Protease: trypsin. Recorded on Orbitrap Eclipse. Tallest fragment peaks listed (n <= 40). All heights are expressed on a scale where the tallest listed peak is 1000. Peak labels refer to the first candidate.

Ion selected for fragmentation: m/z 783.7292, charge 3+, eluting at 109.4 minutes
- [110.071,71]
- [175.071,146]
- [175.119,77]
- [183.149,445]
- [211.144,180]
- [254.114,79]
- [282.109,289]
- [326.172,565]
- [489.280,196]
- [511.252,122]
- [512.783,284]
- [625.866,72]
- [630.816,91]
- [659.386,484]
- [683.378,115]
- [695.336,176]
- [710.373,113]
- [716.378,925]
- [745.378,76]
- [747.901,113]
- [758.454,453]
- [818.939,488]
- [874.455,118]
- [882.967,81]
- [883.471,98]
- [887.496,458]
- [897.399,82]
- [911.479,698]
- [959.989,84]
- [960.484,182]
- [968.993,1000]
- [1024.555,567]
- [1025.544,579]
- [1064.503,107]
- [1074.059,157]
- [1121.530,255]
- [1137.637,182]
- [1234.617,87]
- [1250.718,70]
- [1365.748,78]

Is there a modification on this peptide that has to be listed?
No, there is none to report.

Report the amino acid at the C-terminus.
R, that is, arginine.

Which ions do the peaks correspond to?
* 175.119 = y(1) +R
* 489.280 = y(4) +TVN
* 659.386 = y(6) +GI
* 758.454 = y(7) +V
* 887.496 = y(8) +E
* 1024.555 = y(9) +H
* 512.783 = y(9) 2+
* 1137.637 = y(10) +L
* 1250.718 = y(11) +L
* 625.866 = y(11) 2+
* 1365.748 = y(12) +D
* 683.378 = y(12) 2+
* 747.901 = y(13) 2+ +E
* 818.939 = y(15) 2+ +AA
* 882.967 = y(16) 2+ +Q
* 911.479 = y(17) 2+ +G
* 968.993 = y(18) 2+ +D
* 1025.544 = y(19) 2+ +L
* 1074.059 = y(20) 2+ +P
* 716.378 = y(20) 3+
* 874.455 = y(16)-NH3 2+
* 959.989 = y(18)-H2O 2+
* 960.484 = y(18)-NH3 2+
* 282.109 = b(3)-H2O
* 175.071 = a(2)
* 183.149 = int. PL-CO
* 211.144 = int. PL
* 326.172 = int. PLD
* 511.252 = int. PLDGQ
* 110.071 = imm H
* 883.471 = y(16) 2+ 13C

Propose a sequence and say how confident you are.
DSPLDGQAAEDLLHEVGITVNR
Assignment confidence: 99%